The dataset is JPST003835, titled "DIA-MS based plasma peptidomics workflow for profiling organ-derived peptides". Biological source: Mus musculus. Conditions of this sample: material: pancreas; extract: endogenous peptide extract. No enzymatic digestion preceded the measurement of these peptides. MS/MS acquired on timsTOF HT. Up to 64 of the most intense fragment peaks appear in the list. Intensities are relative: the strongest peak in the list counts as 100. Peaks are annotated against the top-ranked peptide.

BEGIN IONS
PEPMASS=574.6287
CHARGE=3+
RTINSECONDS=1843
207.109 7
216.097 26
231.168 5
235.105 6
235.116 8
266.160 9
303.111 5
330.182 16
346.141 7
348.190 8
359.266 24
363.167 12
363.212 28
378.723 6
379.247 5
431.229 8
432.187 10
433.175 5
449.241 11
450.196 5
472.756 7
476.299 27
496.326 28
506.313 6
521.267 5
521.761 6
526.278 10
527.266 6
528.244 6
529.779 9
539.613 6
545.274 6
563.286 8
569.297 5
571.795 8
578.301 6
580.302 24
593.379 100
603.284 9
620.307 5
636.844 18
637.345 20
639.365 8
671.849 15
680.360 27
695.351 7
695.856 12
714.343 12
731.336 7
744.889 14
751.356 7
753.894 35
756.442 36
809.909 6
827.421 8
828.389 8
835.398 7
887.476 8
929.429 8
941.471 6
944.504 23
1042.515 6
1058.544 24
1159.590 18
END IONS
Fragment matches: b2 at 216.097, y2 at 231.168, internal-HK at 266.160, internal-NGM at 303.111, internal-FSL-H2O at 330.182, b3-NH3 at 346.141, internal-FSL at 348.190, y3 at 359.266, b3 at 363.167, internal-PHK at 363.212, y6++ at 378.723, internal-HKL at 379.247, b4-H2O at 432.187, b4-NH3 at 433.175, internal-FSLT at 449.241, b4 at 450.196, y8++ at 472.756, internal-PHKL at 476.299, y4 at 496.326, y9-NH3++ at 521.267, internal-YPHK at 526.278, y9++ at 529.779, b5-H2O at 545.274, b5 at 563.286, y10++ at 580.302, y5 at 593.379, y11++ at 636.844, y11++ 13C at 637.345, y12-NH3++ at 671.849, y12++ at 680.360, y13-H2O++ at 744.889, y13++ at 753.894, y6 at 756.442, b8 at 835.398, y7 at 887.476, y8 at 944.504, y9 at 1058.544, y10 at 1159.590
Rank 1: SQFSLTNGMYPHKLV (very strong, 99%)
Modifications: none
Elemental formula: C78H120N20O22S
Monoisotopic mass: 1720.8607 Da
Precursor mass error: +2.1 ppm
Share of listed intensity explained: 78%
Bond coverage: 12 of 14
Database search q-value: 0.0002
From protein: Large ribosomal subunit protein eL6 (Rpl6, P47911)
Residues: 281-295
Observed mass: 1720.864 Da
Stretches of unproven order: S1-Q2, L14-V15